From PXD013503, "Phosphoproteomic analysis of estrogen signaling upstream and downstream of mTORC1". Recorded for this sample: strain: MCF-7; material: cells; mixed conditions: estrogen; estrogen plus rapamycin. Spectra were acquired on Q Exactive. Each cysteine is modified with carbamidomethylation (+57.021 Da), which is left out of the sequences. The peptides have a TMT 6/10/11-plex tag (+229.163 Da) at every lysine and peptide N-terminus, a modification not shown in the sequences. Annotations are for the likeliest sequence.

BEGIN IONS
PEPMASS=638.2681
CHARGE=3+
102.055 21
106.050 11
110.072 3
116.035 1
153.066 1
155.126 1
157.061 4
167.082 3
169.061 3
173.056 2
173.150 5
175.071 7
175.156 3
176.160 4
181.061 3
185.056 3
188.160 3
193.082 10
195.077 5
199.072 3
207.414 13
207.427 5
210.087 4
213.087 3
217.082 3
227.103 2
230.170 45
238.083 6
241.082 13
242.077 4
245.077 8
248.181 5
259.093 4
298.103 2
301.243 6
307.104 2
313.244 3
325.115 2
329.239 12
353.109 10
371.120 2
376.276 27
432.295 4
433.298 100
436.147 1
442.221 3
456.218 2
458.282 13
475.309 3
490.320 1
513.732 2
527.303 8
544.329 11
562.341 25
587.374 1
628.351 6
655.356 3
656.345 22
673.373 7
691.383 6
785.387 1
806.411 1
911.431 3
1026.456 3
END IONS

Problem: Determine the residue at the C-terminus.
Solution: That is lysine (K).

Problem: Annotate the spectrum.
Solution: 376.276 (y1), 433.298 (y2), 562.341 (y3), 691.383 (y4), 806.411 (y5), 329.239 (b1), 458.282 (b2), 544.329 (y3-H2O), 673.373 (y4-H2O), 527.303 (b3-H3PO4), 656.345 (b4-H3PO4), 785.387 (b5-H3PO4), 301.243 (a1), 173.056 (int GD), 217.082 (int DE-CO), 241.082 (int EE-H2O), 245.077 (int DE), 259.093 (int EE), 102.055 (immonium E), 230.170 (tag ion)

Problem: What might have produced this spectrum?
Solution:
- VES[Phospho]EES[Phospho]GDEEGK: 0.99

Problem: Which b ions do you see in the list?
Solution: b1 and b2.

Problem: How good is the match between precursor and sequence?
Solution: From the calculated m/z, 638.2671, an error of +1.6 ppm follows.

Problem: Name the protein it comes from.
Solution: Protein phosphatase 1 regulatory subunit 7 (PPP1R7, Q15435), residues 22 to 33.

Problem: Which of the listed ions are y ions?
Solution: y1, y2, y3, y4 and y5.